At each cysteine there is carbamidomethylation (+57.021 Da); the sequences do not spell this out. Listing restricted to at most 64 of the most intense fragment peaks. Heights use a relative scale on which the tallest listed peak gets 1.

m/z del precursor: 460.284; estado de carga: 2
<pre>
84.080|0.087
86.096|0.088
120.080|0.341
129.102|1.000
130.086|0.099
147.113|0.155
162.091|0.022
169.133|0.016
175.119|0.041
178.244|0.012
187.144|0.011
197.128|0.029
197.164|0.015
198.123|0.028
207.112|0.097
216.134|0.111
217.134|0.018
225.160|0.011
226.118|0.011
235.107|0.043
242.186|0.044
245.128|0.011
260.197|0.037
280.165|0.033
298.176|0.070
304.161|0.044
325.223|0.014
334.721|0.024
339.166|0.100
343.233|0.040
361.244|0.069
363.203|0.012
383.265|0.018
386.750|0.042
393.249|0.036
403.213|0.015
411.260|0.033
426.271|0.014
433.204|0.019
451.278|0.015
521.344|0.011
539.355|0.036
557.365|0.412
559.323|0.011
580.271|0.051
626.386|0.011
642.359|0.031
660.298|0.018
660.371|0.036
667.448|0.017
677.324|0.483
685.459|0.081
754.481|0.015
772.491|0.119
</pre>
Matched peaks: {"Imm-K-NH3": 84.080, "Imm-L/I": 86.096, "Imm-F": 120.080, "y1-H2O": 129.102, "y1-NH3": 130.086, "y1": 147.113, "int(PV-CO)": 169.133, "int(PV)": 197.128, "int(SK-H2O)": 198.123, "a2": 207.112, "int(SK)": 216.134, "b2": 235.107, "y2-H2O": 242.186, "y2": 260.197, "b5²⁺": 280.165, "int(PVT)": 298.176, "int(KPV)": 325.223, "y6-NH3²⁺": 334.721, "y6²⁺": 343.233, "y3": 361.244, "b3": 363.203, "y7²⁺": 386.750, "int(PVTI)": 411.260, "int(KPVT)": 426.271, "precursor-H2O²⁺": 451.278, "y5-H2O": 539.355, "y5": 557.365, "b5": 559.323, "b6-H2O": 642.359, "b6": 660.371, "y6-H2O": 667.448, "y6": 685.459, "y7-H2O": 754.481, "y7": 772.491}
Putative peptide: FSKPVTIK, 0.99
Formula: C44H74N10O11
Theoretical neutral mass: 918.5539 Da
Backbone bonds with an ion: 6 of 7
Order not fixed by the main ion series: P4-V5

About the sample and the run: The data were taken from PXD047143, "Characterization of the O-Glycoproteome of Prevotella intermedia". Sample species: Prevotella intermedia ATCC 25611 = DSM 20706. Sample details: strain: ATCC 25611. Digestion was done with trypsin. Measured on Orbitrap Fusion Lumos.